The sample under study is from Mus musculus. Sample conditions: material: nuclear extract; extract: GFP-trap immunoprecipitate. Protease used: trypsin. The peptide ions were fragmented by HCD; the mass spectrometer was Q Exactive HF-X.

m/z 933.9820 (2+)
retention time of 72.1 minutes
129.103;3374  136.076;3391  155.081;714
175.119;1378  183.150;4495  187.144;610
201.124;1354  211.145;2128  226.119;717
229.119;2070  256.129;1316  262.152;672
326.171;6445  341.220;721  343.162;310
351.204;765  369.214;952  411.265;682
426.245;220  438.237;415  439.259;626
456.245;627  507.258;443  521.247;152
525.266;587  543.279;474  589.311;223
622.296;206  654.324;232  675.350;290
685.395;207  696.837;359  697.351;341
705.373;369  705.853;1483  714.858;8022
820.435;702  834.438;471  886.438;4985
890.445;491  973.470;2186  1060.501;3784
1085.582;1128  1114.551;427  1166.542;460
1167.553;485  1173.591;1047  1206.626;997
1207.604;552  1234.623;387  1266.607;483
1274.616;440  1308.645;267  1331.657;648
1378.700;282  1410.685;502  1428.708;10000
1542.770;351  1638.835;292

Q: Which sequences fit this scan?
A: DLPIPGTISSPGGGNLESR
Est. probability: 0.99

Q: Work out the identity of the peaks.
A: [(175.119, "y1"), (262.152, "y2"), (886.438, "y9"), (973.470, "y10"), (1060.501, "y11"), (1173.591, "y12"), (1331.657, "y14"), (1428.708, "y15"), (714.858, "y15 2+"), (1638.835, "y17"), (229.119, "b2"), (326.171, "b3"), (439.259, "b4"), (705.853, "y15-H2O 2+"), (201.124, "a2"), (155.081, "internal PG"), (183.150, "internal LP-CO"), (211.145, "internal LP"), (256.129, "internal PGT"), (369.214, "internal IPGT"), (456.245, "internal PGTIS"), (543.279, "internal PGTISS")]

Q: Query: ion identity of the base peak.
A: The signal at m/z 1428.708 corresponds to y15, namely the last 15 residues (PGTISSPGGGNLESR), charge 1+.